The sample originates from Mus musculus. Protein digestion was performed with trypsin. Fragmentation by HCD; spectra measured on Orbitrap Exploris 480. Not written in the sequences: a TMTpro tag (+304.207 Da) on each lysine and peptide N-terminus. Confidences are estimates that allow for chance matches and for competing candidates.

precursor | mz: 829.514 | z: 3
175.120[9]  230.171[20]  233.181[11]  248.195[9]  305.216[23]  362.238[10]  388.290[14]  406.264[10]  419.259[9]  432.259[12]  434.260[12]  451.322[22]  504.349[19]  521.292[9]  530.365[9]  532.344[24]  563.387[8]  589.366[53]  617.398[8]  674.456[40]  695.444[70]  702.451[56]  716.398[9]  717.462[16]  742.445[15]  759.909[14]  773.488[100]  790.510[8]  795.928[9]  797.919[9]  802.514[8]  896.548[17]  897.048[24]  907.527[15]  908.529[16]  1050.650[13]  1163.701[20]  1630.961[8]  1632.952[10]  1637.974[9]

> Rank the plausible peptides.
ESPKPKPDPFK
Certainty: very strong

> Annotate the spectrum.
305.216 (tag ion), 406.264 (a1+), 434.260 (b1+), 451.322 (y1+), 521.292 (b2+), 617.398 (internal-SPK), 695.444 (y3+), 742.445 (internal-PKPD), 790.510 (b6++), 896.548 (b8++), 897.048 (b8++ M+1), 907.527 (y5+), 908.529 (y5+ M+1), 1050.650 (b4+)

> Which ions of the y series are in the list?
y1, y3 and y5.

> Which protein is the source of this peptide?
A-kinase anchor protein 8 (Akap8, Q9DBR0), residues 452 to 462.

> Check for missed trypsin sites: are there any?
Missed sites: 0.